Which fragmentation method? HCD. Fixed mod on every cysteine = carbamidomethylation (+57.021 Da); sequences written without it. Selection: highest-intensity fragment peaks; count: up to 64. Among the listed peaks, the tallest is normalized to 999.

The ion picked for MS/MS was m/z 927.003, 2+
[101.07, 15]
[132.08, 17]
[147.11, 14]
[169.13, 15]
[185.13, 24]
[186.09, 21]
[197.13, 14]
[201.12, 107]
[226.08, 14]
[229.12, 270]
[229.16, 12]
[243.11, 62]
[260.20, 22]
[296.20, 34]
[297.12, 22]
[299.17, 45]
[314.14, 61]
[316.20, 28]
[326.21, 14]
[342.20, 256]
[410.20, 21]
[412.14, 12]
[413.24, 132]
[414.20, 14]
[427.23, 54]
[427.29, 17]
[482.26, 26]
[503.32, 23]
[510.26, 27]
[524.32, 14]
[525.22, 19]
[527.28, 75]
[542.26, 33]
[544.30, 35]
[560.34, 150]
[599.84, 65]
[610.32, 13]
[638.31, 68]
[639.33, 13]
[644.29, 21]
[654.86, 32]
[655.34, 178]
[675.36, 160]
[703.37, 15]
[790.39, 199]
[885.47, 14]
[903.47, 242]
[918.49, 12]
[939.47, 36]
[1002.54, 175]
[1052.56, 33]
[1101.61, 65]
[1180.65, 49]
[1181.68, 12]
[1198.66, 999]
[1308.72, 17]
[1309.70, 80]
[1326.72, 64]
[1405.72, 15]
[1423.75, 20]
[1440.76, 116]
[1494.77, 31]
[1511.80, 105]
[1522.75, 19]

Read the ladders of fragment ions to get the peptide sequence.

The precursor at m/z 927.003, charge 2+, has a neutral mass of 1851.991 Da.

With water plus a proton (19.018) as the starting point, the y ladder from the C-terminus reads:
y1 147.11: +128.09 = K
y2 260.20: +113.09 = L/I
y? 503.32: +243.12 = a gap that could be D + K, or G + W, or R + S
y? 560.34: +57.02 = G
y? 675.36: +115.02 = maybe D
y? 790.39: +115.03 = D
y? 903.47: +113.08 = L/I
y? 1002.54: +99.07 = V
y? 1101.61: +99.07 = V
y? 1198.66: +97.05 = P
y? 1326.72: +128.06 = Q
y? 1440.76: +114.04 = N
y? 1511.80: +71.04 = A
Final y -> MH+: 341.20 = a stretch of undetermined residues

b series | from N-terminus | start H+ (1.007):
b2 229.12: +228.11 = a gap that could be D + L/I, or E + V, or M + P
b3 342.20: +113.08 = L/I
b4 413.24: +71.04 = A
b5 527.28: +114.04 = N
b6 655.34: +128.06 = Q

Partial sequence: <gap 228.11>LANQPVVLD<gap 115.02>G<gap 243.12>LK. Each L may be isoleucine.

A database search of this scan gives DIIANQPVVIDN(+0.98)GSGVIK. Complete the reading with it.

Gap 228.11 -> DI (228.111)
Gap 115.02 -> N(+0.98) (115.027)
Gap 243.12 -> SGV (243.122)
Whole peptide: calculated 1851.994 Da, measured 1851.991.

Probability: 99%
Identified fragments: 1198.66: y12, 229.12: b2, 342.20: b3, 903.47: y9, 790.39: y8, 655.34: b6, 1002.54: y10, 675.36: y7, 560.34: y6, 413.24: b4, 1440.76: y14, 201.12: a2, 1511.80: y15, 1309.70: y13-NH3, 527.28: b5, 638.31: b6-NH3, 1101.61: y11, 599.84: y12²⁺, 1326.72: y13, 243.11: int NQ, 314.14: int ANQ, 427.23: int IANQ, 1180.65: y12-H2O, 299.17: int IAN, 296.20: int PVV, 654.86: y13-H2O²⁺, 510.26: b5-NH3, 185.13: int IA, 503.32: y5, 260.20: y2, 186.09: int AN, 1308.72: y13-H2O, 101.07: imm Q, 169.13: int PV-CO, 147.11: y1, 885.47: y9-H2O, 197.13: int PV, 918.49: precursor-NH3²⁺